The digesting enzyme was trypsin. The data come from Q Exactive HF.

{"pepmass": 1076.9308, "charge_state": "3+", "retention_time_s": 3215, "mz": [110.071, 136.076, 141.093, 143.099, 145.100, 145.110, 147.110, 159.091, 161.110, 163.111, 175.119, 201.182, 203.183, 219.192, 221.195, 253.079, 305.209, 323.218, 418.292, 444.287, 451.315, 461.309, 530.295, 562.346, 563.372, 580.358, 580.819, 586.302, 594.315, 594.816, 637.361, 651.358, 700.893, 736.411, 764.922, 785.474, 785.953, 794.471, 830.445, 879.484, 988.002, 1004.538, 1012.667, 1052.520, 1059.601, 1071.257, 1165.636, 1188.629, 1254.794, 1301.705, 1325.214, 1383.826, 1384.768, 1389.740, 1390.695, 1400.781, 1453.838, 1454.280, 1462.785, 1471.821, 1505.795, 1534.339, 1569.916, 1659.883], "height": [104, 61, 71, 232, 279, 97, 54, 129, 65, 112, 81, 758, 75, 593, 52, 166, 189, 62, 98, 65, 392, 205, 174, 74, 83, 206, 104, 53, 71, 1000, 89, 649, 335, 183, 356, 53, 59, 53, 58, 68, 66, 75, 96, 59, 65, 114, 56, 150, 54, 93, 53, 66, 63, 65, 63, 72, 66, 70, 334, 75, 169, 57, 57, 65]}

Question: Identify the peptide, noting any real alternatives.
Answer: [+304.2054]-RPQSSAQEIVAGMWEELK[+304.2054]EK[+304.2054] - high, 99%

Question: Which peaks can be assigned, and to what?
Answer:
b8^2: 594.816
b9^2: 651.358
y1: 451.315
b12^2: 764.922
b10^2: 700.893
y2: 580.358
b1: 461.309
cleaved tag: 305.209
b11^2: 736.411
b7^2: 530.295
b8: 1188.629
imm. W: 159.091
precursor-NH3^3: 1071.257
y3: 1012.667
b9: 1301.705
y4^2: 563.372
b11: 1471.821
y2-H2O: 562.346
b10: 1400.781
y9^2: 879.484
y6: 1383.826
b15^2: 988.002
b19^2: 1389.740
b13: 1659.883
b7: 1059.601
y19^2: 1384.768
b16^2: 1052.520
b13^2: 830.445
y7: 1569.916
y5: 1254.794
b18^2: 1325.214
b8-NH3^2: 586.302
y7^2: 785.474

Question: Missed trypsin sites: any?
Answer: 1, after K18.

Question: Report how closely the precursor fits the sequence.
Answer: Theory gives m/z 1076.9320; the error is then -1.1 ppm.

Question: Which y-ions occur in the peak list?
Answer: y1, y2, y3, y4, y5, y6, y7, y9 and y19.

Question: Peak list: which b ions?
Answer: b1, b7, b8, b9, b10, b11, b12, b13, b15, b16, b18 and b19.